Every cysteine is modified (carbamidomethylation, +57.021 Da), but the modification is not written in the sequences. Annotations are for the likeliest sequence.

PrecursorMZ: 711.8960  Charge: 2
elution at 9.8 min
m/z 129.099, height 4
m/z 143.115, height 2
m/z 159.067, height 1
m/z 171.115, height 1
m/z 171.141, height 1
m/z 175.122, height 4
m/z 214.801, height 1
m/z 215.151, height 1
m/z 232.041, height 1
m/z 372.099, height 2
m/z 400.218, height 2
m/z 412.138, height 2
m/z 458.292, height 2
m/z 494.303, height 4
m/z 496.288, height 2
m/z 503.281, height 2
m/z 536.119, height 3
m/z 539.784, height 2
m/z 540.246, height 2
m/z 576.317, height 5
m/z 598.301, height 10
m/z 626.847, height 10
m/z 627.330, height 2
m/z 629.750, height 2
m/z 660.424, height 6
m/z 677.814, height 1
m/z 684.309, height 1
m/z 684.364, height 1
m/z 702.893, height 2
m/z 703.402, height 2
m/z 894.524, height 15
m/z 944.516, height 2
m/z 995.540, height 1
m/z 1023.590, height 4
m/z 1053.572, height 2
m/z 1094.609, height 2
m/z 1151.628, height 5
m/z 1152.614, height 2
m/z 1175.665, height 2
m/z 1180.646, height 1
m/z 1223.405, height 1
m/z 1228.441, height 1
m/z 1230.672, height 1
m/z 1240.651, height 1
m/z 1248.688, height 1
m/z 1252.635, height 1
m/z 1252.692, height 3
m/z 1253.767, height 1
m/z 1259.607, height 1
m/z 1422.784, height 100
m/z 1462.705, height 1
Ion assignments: 175.122 = y1 | 660.424 = y5 | 894.524 = y7 | 1023.590 = y8 | 1094.609 = y9 | 1151.628 = y10 | 576.317 = y10++ | 1252.692 = y11 | 626.847 = y11++ | 171.115 = b2 | 400.218 = b5 | 1248.688 = b12 | 503.281 = y8-H2O++ | 1230.672 = b12-H2O | 702.893 = precursor-H2O++
First choice: AVTGAEPHPFLKR - confident
PTMs: none
Calculated mass: 1421.7779 Da
Precursor error: -0.3 ppm
Bond coverage: 7 of 12
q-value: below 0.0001
Residues the ladder does not order: A1-V2, P7-H8, P9-K12

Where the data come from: Sample conditions: organism: Schwanniomyces etchellsii; strain: CECT 11406; material: yeast cells. The proteins were cleaved with trypsin. What were the spectra measured on? TripleTOF 6600+.